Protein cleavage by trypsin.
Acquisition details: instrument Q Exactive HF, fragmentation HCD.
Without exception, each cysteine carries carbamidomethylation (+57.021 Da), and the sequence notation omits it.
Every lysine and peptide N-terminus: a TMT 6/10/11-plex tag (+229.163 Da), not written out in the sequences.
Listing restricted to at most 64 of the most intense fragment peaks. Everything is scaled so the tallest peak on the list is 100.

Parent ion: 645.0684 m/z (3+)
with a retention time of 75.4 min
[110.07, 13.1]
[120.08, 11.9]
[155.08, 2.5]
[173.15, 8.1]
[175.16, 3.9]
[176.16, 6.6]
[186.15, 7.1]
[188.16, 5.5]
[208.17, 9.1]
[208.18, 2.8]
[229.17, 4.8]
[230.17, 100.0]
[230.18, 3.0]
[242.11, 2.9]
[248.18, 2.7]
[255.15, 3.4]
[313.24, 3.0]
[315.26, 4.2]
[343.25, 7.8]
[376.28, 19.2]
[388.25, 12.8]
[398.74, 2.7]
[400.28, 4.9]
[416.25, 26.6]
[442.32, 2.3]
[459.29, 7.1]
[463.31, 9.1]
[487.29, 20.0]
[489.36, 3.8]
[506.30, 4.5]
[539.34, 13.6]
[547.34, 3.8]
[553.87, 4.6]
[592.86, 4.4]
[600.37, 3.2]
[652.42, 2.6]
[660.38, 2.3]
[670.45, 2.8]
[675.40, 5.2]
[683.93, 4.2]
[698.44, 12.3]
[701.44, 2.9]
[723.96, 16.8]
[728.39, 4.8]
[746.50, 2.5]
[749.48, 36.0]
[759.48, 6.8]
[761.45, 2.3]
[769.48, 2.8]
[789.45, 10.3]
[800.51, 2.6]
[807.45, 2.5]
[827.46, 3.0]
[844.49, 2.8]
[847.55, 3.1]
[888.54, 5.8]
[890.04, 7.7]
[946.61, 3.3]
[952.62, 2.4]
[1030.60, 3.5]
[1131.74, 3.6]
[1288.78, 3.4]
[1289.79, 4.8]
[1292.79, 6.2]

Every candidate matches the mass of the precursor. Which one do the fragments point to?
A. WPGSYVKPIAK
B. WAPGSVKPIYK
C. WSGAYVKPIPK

The answer is B. The number of matched b and y ions is 3 for A, 12 for B and 3 for C.

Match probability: 0.99
Interpreted peaks: y1 +K at 376.28 | y2 +Y at 539.34 | y3 +I at 652.42 | y4 +P at 749.48 | y5 2+ +K at 553.87 | y9 2+ at 723.96 | y10 2+ +A at 759.48 | b1 +W at 416.25 | b2 +A at 487.29 | b5 +PGS at 728.39 | b6 +V at 827.46 | b7 2+ +K at 592.86 | a1 at 388.25 | a2 at 459.29 | int PGS at 242.11 | int PGSVK at 698.44 | intact tag at 230.17
Likely co-fragmented peptide: GLFQNPAVQFHSK/3 at m/z 644.37, with b2 at 400.28 | y2 at 463.31 | b3 at 547.34 | y3 at 600.37 | b4 at 675.40 | b5 at 789.45